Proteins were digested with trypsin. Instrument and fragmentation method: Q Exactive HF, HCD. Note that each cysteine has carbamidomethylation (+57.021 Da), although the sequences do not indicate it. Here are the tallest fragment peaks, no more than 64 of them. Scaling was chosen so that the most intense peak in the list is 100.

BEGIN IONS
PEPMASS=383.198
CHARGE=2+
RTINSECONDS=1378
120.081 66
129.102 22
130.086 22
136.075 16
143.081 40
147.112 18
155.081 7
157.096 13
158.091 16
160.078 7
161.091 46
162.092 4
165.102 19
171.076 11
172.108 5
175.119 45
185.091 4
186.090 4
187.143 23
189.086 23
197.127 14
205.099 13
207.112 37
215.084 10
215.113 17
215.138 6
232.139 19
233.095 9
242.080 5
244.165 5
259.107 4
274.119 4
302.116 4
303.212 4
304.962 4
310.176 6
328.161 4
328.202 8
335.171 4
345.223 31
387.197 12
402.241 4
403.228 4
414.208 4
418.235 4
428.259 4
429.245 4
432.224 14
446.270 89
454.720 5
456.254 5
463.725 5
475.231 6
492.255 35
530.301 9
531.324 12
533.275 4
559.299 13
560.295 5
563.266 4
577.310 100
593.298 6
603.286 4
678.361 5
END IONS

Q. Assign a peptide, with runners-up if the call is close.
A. STMTLGR, probability 99%

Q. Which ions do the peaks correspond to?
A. y1 +R = 175.119, y2 +G = 232.139, y3 +L = 345.223, y4 +T = 446.270, y5 +M = 577.310, y6 +T = 678.361, b2 +ST = 189.086, y1-NH3 = 158.091, y2-NH3 = 215.113, y4-H2O = 428.259, y4-NH3 = 429.245, y5-H2O = 559.299, b2-H2O = 171.076, b3-H2O = 302.116, a2 = 161.091, int(TL-CO) = 187.143, int(TL-H2O) = 197.127, int(TM-CO) = 205.099, int(TM-H2O) = 215.084, int(TL) = 215.138, int(TM) = 233.095

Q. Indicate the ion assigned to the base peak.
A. What appears at m/z 577.310 is y5, namely the last 5 residues (MTLGR), charge 1+.

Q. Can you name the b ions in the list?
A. b2.

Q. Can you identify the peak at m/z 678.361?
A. m/z 678.361 is y6: the last 6 residues (TMTLGR), charge 1+.